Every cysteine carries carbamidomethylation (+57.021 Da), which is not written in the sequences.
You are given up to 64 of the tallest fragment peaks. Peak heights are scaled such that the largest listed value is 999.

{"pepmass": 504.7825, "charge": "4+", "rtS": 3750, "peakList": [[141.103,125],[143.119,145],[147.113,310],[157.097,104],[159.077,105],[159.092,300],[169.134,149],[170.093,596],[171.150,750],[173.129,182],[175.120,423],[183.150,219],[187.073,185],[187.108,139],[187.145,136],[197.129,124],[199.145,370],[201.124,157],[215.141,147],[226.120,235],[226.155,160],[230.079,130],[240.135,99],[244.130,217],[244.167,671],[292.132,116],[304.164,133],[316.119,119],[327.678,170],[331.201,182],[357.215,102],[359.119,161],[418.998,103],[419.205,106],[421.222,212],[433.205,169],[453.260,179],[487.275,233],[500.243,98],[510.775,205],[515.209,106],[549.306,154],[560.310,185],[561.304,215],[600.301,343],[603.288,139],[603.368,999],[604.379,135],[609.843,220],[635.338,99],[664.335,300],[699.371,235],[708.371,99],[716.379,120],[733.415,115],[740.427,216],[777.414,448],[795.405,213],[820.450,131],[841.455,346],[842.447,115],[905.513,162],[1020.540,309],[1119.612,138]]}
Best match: IKDNEVVVVDKLDFASPK
Reliability: high, 99%
Mods: none; Mass error: +3.5 ppm; Share of listed intensity explained: 33%; Bonds covered: 13 of 17; Species: Kuenenia stuttgartiensis; Neutral mass: 2015.101 Da; Residues whose order the peaks leave open: I1-D3, N4-E5, F14-A15
Identified fragments:
y1	147.113
y2	244.167
y3	331.201
y5	549.306
y6	664.335
y7	777.414
y8	905.513
y8^2	453.260
y9	1020.540
y9^2	510.775
y10	1119.612
y10^2	560.310
y11^2	609.843
b3	357.215
b5	600.301
b6	699.371
y2-H2O	226.155
y3-H2O^2	157.097
internal DNE	359.119

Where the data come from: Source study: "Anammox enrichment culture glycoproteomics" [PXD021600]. Species listed for the study: Candidatus Kuenenia stuttgartensis and Candidatus Brocadia sapporoensis. The study characterises the surface-layer protein glycosylation of anammox bacteria, mainly Ca. Kuenenia stuttgartiensis, using a new untargeted glycoproteomics approach that bins glycan masses from high-resolution shotgun proteomics data. Enrichment culture biomass and a gel-isolated putative surface-layer protein of Ca. Brocadia sapporoensis were analysed. Recorded for this sample: material: enrichment culture biomass. The digestion used trypsin. The spectra come from Q Exactive, and fragmentation was by HCD.